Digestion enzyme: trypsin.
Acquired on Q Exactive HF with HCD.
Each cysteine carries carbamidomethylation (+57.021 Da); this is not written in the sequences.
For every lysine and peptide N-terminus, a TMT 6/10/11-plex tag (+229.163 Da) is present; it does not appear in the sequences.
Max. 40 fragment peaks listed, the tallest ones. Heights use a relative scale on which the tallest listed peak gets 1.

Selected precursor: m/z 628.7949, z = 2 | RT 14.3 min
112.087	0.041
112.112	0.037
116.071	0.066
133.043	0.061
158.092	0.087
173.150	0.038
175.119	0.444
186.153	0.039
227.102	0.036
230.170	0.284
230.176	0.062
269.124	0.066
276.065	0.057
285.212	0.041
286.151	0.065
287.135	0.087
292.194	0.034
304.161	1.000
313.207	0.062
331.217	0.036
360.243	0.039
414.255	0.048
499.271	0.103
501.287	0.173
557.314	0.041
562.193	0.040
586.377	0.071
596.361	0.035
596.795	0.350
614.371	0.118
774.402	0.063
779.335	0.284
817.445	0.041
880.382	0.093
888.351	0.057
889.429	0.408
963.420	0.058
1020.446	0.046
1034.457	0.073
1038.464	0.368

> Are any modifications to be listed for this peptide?
Yes. On the peptide: oxidation on M1.

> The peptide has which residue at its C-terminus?
Arginine (R)

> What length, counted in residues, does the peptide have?
8 residues long.

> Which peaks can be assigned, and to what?
112.09: imm(R-NH3), 133.04: imm(C(cam)), 158.09: y1-NH3, 175.12: y1, 230.17: intact tag, 276.07: int(CD), 286.15: y2-H2O, 287.14: y2-NH3, 304.16: y2, 414.26: b2-CH4SO, 501.29: b3-CH4SO, 562.19: y4-NH3, 596.80: precursor-CH4SO++, 614.37: b4-CH4SO, 774.40: b5-CH4SO, 779.34: y6, 880.38: y7, 889.43: b6-CH4SO

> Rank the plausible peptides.
M(+15.99)TSICDER
Posterior probability: 99%

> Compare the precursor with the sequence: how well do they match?
The m/z should be 628.7943 in theory, so the error is +1.0 ppm.

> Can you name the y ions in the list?
y1, y2, y6 and y7.